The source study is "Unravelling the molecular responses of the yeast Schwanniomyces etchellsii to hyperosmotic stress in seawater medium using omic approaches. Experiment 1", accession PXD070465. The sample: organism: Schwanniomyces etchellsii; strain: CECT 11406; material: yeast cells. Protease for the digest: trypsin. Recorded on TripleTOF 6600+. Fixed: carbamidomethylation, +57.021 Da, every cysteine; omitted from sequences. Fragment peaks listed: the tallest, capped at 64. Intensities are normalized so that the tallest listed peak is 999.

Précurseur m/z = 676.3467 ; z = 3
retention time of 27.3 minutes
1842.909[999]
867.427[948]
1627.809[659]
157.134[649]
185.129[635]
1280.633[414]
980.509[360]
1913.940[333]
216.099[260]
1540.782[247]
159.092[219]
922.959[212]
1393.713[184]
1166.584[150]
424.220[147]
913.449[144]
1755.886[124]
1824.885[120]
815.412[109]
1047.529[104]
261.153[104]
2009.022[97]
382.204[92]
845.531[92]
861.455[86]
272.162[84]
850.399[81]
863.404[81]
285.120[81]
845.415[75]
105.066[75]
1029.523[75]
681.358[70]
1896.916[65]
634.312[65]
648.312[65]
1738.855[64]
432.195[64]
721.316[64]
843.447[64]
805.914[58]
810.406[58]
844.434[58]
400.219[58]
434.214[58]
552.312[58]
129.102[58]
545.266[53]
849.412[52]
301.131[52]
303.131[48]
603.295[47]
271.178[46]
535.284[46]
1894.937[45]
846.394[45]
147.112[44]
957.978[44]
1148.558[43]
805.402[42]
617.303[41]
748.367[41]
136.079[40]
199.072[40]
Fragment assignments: y1 +K = 147.11 | y2 +N = 261.15 | y3 +Y = 424.22 | y4 +K = 552.31 | y5 +E = 681.36 | y6 +E = 810.41 | y7 +G = 867.43 | y7^2 = 434.21 | y8 +I = 980.51 | y9 +W = 1166.58 | y10 +N = 1280.63 | y11 +I = 1393.71 | y12 +F = 1540.78 | y13 +S = 1627.81 | y14 +Q = 1755.89 | y15 +S = 1842.91 | y16 +A = 1913.94 | b2 +LA = 185.13 | b3 +S = 272.16 | b4 +Q = 400.22 | b6 +SF = 634.31 | b8 +IN = 861.46 | b9 +W = 1047.53 | y1-18 = 129.10 | y4-17 = 535.28 | y7-18 = 849.41 | y7-17 = 850.40 | y9-18 = 1148.56 | y13-18^2 = 805.40 | y14-17 = 1738.86 | y15-18 = 1824.89 | y15-17^2 = 913.45 | y16-17 = 1896.92 | b4-18 = 382.20 | b6-17 = 617.30 | b8-18 = 843.45 | b8-17 = 844.43 | b9-18 = 1029.52 | a2 = 157.13 | int(SQ) = 216.10 | int(SQS-18) = 285.12 | int(NW) = 301.13 | int(SQS) = 303.13 | immonium W = 159.09
Putative peptide: LASQSFINWIGEEKYNK, probability 0.95
Monoisotopic mass: 2026.0160 Da | Mass error: +1.1 ppm | Share of listed intensity explained: 86% | Cleavages seen: 16 of 16 | Precursor neutral mass: 2026.018 Da